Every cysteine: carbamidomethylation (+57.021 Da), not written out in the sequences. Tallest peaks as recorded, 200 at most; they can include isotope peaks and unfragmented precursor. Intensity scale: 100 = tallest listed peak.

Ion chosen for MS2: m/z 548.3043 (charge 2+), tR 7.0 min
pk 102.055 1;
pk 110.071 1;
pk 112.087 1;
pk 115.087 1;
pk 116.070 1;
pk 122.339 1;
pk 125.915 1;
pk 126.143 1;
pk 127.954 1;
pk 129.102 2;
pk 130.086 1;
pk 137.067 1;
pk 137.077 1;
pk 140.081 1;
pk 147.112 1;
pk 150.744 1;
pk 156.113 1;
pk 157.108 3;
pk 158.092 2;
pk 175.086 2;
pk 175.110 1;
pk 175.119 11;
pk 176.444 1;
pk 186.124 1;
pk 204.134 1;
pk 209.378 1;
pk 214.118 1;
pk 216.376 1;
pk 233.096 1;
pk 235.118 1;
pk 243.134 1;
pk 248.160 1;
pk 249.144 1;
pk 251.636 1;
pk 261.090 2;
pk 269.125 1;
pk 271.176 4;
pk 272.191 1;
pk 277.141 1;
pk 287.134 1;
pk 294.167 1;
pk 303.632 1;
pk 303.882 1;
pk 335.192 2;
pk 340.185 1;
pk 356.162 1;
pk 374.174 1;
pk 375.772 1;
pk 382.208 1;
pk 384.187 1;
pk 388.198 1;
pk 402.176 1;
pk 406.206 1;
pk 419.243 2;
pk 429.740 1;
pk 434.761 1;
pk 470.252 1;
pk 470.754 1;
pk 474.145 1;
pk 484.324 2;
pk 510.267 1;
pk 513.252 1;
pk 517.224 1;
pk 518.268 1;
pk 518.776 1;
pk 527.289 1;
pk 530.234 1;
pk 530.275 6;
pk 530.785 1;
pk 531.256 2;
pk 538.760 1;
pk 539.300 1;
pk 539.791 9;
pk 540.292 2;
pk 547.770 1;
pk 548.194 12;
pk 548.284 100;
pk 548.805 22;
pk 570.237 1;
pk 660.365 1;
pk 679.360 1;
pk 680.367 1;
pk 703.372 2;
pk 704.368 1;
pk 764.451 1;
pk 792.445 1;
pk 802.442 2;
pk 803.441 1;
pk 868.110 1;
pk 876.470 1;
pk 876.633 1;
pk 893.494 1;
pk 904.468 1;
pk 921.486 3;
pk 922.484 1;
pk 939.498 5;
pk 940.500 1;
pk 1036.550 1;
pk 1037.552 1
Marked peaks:
175.119,y1
703.372,y6
802.442,y7
939.498,y8
470.252,y8^2
294.167,b2
679.360,b6
340.185,b6^2
792.445,b7
921.486,b8
157.108,y1-H2O
158.092,y1-NH3
287.134,y2-NH3
527.289,y4-H2O
277.141,b2-NH3
904.468,b8-NH3
764.451,a7
893.494,a8
539.300,p-H2O^2
539.791,p-NH3^2
243.134,int. LE
102.055,immonium E
110.071,immonium H
112.087,immonium R-NH3
470.754,y8^2 M+1
540.292,p-NH3^2 M+1
680.367,b6 M+1
803.441,y7 M+1
922.484,b8 M+1
940.500,y8 M+1
Possible identities:
- RHVSAQLER - 99%
Calculated mass: 1094.5945 Da
Explained intensity: 22%
Backbone bonds with an ion: 6 of 8
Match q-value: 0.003
Protein: Catenin delta-1 (CTNND1, O60716)
Position in protein: 35-43
Organism: Homo sapiens
Neutral mass: 1094.594 Da
Residues the ladder does not order: S4-Q6

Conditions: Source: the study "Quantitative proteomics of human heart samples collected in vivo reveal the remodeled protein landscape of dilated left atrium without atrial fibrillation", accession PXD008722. Material from Homo sapiens was analysed. Experimental condition: material: right atrium biopsy; clinical group: mitral valve regurgitation; fraction: 7. Digestion of the proteins employed trypsin. The mass spectrometer used was Q Exactive, with HCD as the fragmentation method.